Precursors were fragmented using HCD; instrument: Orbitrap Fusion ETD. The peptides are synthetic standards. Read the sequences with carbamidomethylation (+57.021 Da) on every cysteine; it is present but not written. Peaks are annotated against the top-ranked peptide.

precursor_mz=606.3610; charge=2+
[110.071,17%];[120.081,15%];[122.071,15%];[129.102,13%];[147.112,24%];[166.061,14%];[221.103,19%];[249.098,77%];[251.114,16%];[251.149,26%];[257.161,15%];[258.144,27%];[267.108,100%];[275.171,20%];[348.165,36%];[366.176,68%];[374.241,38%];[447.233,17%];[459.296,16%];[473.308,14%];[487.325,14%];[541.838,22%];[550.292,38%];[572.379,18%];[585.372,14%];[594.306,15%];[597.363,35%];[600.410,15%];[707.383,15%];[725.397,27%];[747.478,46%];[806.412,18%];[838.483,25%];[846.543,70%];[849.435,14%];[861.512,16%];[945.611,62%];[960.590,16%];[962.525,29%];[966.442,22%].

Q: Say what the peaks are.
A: 110.071 = H immonium; 120.081 = F immonium; 129.102 = y1-H2O; 147.112 = y1; 249.098 = b2-H2O; 257.161 = y2-H2O; 258.144 = y2-NH3; 267.108 = b2; 275.171 = y2; 348.165 = b3-H2O; 366.176 = b3; 374.241 = y3; 447.233 = b4-H2O; 459.296 = internal-VVFL; 473.308 = y8^2+; 487.325 = y4; 541.838 = y9^2+; 594.306 = b5-H2O; 600.410 = y5; 707.383 = b6-H2O; 725.397 = b6; 747.478 = y6; 838.483 = b7; 846.543 = y7; 945.611 = y8

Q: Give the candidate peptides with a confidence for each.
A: EHVVFLIVQK
Reliability: 99%

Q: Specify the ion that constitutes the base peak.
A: What appears at m/z 267.108 is b2, namely the first 2 residues (EH), charge 1+.

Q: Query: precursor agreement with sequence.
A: Against the calculated m/z of 606.3610, the error is 0.0 ppm.

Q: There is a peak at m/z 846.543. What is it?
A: The annotation at m/z 846.543 is y7, which stands for the last 7 residues (VFLIVQK), charge 1+.

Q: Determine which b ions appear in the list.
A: b2, b3, b6 and b7.